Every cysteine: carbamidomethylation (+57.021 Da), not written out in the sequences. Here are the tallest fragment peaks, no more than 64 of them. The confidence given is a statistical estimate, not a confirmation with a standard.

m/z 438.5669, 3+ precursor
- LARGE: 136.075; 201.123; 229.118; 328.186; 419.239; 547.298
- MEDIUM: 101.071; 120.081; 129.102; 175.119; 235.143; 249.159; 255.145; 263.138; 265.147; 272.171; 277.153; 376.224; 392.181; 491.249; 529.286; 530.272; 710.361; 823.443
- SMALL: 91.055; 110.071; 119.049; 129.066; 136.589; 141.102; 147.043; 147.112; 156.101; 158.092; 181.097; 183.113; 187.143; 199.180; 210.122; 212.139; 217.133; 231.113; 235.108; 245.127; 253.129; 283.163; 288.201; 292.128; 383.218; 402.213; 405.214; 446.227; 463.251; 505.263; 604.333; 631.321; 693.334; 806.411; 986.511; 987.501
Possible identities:
1. DIVYLYQFPR 99%
Modified residues: none | Precursor mass error: -2.1 ppm | Backbone bonds with an ion: 8 of 9 | Precursor neutral mass: 1312.679 Da | Order taken from the database: D1-I2
Annotated peaks: 101.07 [imm Q]; 120.08 [imm F]; 136.08 [imm Y]; 136.59 [y2++]; 158.09 [y1-NH3+]; 175.12 [y1+]; 201.12 [a2+]; 210.12 [y3++]; 217.13 [internal FP-CO]; 229.12 [b2+]; 235.14 [internal VY-CO]; 245.13 [internal FP]; 249.16 [internal YL-CO]; 255.15 [y2-NH3+]; 263.14 [internal VY]; 272.17 [y2+]; 277.15 [internal YL]; 292.13 [internal YQ]; 328.19 [b3+]; 376.22 [internal IVY]; 402.21 [y3-NH3+]; 405.21 [internal LYQ]; 419.24 [y3+]; 463.25 [a4+]; 491.25 [b4+]; 529.29 [y4-H2O+]; 530.27 [y4-NH3+]; 547.30 [y4+]; 604.33 [b5+]; 693.33 [y5-NH3+]; 710.36 [y5+]; 806.41 [y6-NH3+]; 823.44 [y6+]; 986.51 [y7+]

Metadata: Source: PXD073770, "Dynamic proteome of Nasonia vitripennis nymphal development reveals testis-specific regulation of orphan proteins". Derived from Nasonia vitripennis. Peptides were generated by digestion with trypsin. The data come from Q Exactive HF.